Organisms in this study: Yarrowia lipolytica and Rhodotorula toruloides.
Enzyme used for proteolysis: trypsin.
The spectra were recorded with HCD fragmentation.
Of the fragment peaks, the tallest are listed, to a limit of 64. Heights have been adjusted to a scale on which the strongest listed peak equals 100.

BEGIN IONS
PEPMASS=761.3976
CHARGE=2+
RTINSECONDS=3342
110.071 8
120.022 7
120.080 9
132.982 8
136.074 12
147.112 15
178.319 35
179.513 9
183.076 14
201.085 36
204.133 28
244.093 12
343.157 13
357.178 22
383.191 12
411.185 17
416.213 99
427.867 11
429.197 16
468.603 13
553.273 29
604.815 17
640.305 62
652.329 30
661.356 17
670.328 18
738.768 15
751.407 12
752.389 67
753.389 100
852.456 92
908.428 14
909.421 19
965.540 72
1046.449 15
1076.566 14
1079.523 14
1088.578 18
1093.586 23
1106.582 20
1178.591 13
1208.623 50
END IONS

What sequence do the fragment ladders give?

The precursor m/z of 761.3976 at charge 2+ translates to a neutral mass of 1520.781 Da.

y fragments, read from the C-terminus, starting with one water and one proton (19.018):
y1 147.112: +128.094 = K
y2 204.133: +57.021 = G
y4 416.213: +212.080 = a gap that may be D + P (this step gives no order)
y5 553.273: +137.060 = H
y6 640.305: +87.032 = S
y7 753.389: +113.084 = L/I
y8 852.456: +99.067 = V
y9 965.540: +113.084 = L/I
y10 1093.586: +128.046 = Q
y11 1208.623: +115.037 = D
From the final y ion to the full peptide (MH+): 313.16 = an unassigned stretch

We read the b series from the N-terminus, starting from a proton (1.007):
b2 201.085: +200.078 = a gap that may be A + E (this step gives no order)
b4 429.197: +228.112 = a gap that may be D + L/I, or E + V, or M + P (this step gives no order)
b 1106.582: +677.385 = an unassigned stretch

Joining the ladders at b 201.085 and y 1208.623: 113.09 = L/I

Combined: <200.078>LDQLVLSH<212.080>GK. These steps give only the mass of each gap. Each L may be isoleucine.

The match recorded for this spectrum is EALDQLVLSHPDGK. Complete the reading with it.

The gap of 200.078 is EA, calculated 200.080.
The gap of 212.080 is PD, calculated 212.080.
Whole peptide: calculated 1520.783 Da, measured 1520.781.

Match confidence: 0.99
Ions assigned: 753.389: y7, 416.213: y4, 852.456: y8, 965.540: y9, 752.389: prec-18^2, 640.305: y6, 1208.623: y11, 201.085: b2, 652.329: b6-18, 553.273: y5, 204.133: y2, 1093.586: y10, 357.178: internal-LDQ, 1106.582: b10, 1088.578: b10-18, 604.815: y11^2, 411.185: b4-18, 661.356: y12^2, 429.197: b4, 147.112: y1, 1076.566: y10-17, 183.076: b2-18, 244.093: internal-DQ, 751.407: b7-18, 110.071: immonium H